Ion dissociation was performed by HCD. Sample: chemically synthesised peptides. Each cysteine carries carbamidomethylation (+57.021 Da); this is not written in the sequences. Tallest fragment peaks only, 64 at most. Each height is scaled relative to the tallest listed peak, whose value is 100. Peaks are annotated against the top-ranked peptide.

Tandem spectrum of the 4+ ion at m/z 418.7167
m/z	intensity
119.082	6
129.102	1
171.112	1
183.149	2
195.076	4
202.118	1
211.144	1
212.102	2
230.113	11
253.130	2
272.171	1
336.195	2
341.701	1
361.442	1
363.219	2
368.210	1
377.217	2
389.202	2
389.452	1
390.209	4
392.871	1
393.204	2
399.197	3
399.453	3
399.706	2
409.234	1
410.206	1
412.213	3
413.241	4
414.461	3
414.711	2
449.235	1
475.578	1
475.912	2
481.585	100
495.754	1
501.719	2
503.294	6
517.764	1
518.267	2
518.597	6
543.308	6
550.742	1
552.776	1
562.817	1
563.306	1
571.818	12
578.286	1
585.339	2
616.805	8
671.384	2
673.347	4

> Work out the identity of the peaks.
183.149: int PL-CO; 202.118: a2; 211.144: int PL; 212.102: b2-H2O; 230.113: b2; 272.171: y2; 361.442: y11⁴⁺; 409.234: y3; 410.206: y6²⁺; 414.461: precursor-NH3⁴⁺; 414.711: precursor-NH3⁴⁺ iso1; 449.235: y10³⁺; 481.585: y11³⁺; 552.776: y8²⁺; 578.286: y4-NH3; 616.805: y9²⁺; 673.347: y10²⁺

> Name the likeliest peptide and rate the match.
TQPLQERSHWHPR
Confidence: 0.99